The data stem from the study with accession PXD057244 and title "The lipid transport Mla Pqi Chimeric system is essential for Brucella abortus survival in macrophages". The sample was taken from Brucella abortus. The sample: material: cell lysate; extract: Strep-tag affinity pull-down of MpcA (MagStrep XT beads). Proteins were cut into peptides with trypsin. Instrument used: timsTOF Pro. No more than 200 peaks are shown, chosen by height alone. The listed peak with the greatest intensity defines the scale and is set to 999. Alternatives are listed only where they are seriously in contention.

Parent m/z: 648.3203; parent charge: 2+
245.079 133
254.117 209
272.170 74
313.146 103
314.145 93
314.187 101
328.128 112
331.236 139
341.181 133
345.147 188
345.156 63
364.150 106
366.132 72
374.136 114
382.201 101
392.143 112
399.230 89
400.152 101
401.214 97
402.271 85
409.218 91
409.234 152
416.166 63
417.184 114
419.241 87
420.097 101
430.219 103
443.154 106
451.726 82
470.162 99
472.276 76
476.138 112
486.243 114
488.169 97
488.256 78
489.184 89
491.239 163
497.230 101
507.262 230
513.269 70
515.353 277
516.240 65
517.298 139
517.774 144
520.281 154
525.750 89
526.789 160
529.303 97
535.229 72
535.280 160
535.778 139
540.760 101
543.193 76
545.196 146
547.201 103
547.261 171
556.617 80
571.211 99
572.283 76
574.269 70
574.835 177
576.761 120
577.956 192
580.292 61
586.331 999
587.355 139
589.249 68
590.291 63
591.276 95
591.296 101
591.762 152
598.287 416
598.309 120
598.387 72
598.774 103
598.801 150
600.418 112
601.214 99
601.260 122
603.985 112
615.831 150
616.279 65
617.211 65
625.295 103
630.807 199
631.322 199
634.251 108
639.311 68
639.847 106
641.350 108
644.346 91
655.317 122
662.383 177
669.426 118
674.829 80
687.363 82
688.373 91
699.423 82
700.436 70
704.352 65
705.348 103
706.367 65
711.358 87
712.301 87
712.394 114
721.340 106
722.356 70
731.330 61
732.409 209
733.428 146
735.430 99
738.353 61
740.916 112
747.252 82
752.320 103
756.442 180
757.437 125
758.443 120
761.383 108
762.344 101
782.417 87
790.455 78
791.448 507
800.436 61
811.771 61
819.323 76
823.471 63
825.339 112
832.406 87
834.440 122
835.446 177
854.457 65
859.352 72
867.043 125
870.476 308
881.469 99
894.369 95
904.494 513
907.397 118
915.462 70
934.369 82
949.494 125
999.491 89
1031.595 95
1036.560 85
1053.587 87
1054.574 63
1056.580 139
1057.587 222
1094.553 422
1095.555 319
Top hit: EDFNGAM(ox)LALAK [almost certain]
Modifications: oxidation on M7
Precursor mass error: +2.6 ppm
Intensity explained: 14%
Cleavages seen: 8 of 11
Source protein: Glycine--tRNA ligase beta subunit (glyS, Q57EW1)
Precursor neutral mass: 1294.626 Da
Residues the ladder does not order: E1-D2, L10-K12
Assignments:
m/z 904.494: y9
m/z 515.353: y5
m/z 662.383: y6
m/z 545.196: b5-H2O
m/z 733.428: y7
m/z 517.774: y10-NH3(2+)
m/z 331.236: y3
m/z 245.079: b2
m/z 669.426: y7-CH4SO
m/z 374.136: b3-H2O
m/z 392.143: b3
m/z 634.251: b6
m/z 364.150: a3
m/z 488.169: b4-H2O
m/z 894.369: b8
m/z 402.271: y4
m/z 790.455: y8
m/z 639.311: precursor-H2O(2+)
m/z 617.211: b6-NH3